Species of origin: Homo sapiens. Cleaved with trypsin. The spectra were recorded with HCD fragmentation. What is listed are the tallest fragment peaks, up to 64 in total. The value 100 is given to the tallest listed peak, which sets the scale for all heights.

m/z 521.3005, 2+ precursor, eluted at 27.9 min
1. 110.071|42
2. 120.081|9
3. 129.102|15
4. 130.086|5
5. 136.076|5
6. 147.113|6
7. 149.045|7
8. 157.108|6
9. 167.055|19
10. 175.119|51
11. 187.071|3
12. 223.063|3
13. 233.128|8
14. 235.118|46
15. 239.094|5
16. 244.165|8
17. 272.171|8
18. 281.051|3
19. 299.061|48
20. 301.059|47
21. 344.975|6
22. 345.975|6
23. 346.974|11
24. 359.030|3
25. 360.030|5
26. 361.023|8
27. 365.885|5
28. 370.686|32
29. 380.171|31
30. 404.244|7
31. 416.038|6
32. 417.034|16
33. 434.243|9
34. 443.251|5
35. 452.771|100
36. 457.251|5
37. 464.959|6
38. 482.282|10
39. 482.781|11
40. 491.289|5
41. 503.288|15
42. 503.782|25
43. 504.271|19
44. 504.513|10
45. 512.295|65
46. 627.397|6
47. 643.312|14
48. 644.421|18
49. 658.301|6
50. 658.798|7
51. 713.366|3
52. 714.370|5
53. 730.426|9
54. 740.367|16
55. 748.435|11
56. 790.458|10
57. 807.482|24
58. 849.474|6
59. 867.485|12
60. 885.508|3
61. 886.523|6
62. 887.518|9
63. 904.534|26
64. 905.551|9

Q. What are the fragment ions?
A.
ion	m/z
y1+	175.119
y5+	644.421
y6+	807.482
y6++	404.244
y7+	904.534
y7++	452.771
b2+	235.118
b7+	867.485
b7++	434.243
y1-H2O+	157.108
y5-NH3+	627.397
y6-NH3+	790.458
y7-H2O+	886.523
b3-H2O+	380.171
b7-H2O+	849.474
parent-H2O++	512.295
int(PYSIIR)	730.426
imm. H	110.071
imm. Y	136.076

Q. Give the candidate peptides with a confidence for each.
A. {"HPYSIIRR": "90%"}

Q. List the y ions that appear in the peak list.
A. y1, y5, y6 and y7.

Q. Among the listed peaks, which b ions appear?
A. b2 and b7.